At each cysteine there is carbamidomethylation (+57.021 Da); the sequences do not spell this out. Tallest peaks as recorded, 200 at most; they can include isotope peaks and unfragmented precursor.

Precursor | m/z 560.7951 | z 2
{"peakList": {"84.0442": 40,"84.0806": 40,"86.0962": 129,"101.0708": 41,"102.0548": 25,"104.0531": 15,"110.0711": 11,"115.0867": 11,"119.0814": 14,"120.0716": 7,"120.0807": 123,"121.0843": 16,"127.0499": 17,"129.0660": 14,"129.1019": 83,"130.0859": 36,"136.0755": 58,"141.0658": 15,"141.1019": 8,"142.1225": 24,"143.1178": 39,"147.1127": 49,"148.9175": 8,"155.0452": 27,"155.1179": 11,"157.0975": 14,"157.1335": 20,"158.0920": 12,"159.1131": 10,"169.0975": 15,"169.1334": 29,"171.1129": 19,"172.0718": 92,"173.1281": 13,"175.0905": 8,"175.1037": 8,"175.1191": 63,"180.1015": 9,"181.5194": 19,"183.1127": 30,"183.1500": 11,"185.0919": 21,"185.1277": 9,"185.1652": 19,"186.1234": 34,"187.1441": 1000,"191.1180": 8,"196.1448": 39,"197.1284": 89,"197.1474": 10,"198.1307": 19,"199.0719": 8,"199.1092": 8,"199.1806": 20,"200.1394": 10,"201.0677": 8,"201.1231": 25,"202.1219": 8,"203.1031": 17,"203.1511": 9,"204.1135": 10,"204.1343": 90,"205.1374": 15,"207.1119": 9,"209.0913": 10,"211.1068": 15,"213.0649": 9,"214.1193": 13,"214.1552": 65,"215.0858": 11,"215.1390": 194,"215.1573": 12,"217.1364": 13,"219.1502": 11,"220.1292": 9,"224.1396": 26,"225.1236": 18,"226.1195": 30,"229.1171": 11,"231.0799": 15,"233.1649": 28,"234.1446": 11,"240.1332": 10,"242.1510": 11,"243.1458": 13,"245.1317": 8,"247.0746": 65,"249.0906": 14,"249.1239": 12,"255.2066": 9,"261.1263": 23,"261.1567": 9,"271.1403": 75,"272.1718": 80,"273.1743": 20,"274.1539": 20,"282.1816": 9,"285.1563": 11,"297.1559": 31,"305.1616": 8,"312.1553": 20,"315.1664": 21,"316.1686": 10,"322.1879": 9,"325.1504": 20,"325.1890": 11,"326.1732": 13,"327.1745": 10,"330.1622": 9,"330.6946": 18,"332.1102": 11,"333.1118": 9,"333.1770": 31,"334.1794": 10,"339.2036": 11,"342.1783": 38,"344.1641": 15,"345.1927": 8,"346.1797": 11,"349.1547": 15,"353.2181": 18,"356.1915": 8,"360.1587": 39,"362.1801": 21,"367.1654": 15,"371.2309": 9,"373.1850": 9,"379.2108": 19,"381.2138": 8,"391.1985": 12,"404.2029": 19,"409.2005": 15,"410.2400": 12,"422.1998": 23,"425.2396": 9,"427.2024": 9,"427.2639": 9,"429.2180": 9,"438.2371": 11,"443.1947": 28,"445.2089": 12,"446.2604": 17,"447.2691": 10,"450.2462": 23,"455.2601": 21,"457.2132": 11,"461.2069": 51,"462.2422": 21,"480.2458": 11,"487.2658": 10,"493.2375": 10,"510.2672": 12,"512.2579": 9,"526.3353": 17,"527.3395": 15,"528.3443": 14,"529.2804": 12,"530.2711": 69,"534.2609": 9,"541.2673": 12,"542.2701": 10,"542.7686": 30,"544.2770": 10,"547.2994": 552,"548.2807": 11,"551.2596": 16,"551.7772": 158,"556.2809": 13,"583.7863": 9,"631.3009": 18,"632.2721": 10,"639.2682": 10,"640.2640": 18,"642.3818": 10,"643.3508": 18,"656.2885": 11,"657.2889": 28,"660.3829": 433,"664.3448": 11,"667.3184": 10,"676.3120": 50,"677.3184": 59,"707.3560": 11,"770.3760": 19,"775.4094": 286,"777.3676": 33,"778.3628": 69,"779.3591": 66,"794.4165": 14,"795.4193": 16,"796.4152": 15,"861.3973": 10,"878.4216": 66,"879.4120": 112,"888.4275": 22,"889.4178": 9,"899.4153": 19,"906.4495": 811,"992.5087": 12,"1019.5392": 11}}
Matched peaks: y1 = 175.12 | y2 = 322.19 | y3 = 379.21 | y4 = 450.25 | y5 = 547.30 | y5²⁺ = 274.15 | y6 = 660.38 | y6²⁺ = 330.69 | y7 = 775.41 | y8 = 906.45 | y9 = 1019.54 | y9²⁺ = 510.27 | b2 = 215.14 | b3 = 346.18 | b4 = 461.21 | y1-NH3 = 158.09 | y2-NH3 = 305.16 | y3-NH3 = 362.18 | y5-NH3 = 530.27 | y6-NH3 = 643.35 | y8-NH3 = 889.42 | b2-H2O = 197.13 | b4-H2O = 443.19 | b5-H2O = 556.28 | a2 = 187.14 | AG-CO internal = 101.07 | AG internal = 129.07 | PA-CO internal = 141.10 | PA internal = 169.10 | DL-CO internal = 201.12 | IM-CO internal = 217.14 | PAG internal = 226.12 | DL internal = 229.12 | IM internal = 245.13 | MD internal = 247.07 | LPA internal = 282.18 | DLP internal = 326.17 | LPAG internal = 339.20 | IMD internal = 360.16 | PAGF internal = 373.19 | MDLP internal = 457.21 | immonium L/I = 86.10 | immonium M = 104.05 | immonium F = 120.08 | immonium F+i = 121.08 | b2-H2O+i = 198.13
Rank 1: TIMDLPAGFR
Confidence in the match: 99%
Modifications: none
Calculated monoisotopic mass: 1119.5747 Da
Error: +0.9 ppm
Matched intensity: 57%
Bonds covered: 9 of 9
Protein match: Protein RETICULATA-RELATED 1, chloroplastic (KIW84_056920, A0A9D5ALS9)
Location: 188-197
Taxon: Pisum sativum

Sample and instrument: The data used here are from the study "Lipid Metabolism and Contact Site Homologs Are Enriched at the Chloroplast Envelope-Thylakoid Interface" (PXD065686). The sample comes from Lathyrus oleraceus. Experimental condition: material: chloroplast membrane fraction; extract: sucrose gradient membrane fraction, in-gel tryptic digest. For digestion, trypsin was used. MS instrument: Orbitrap Eclipse.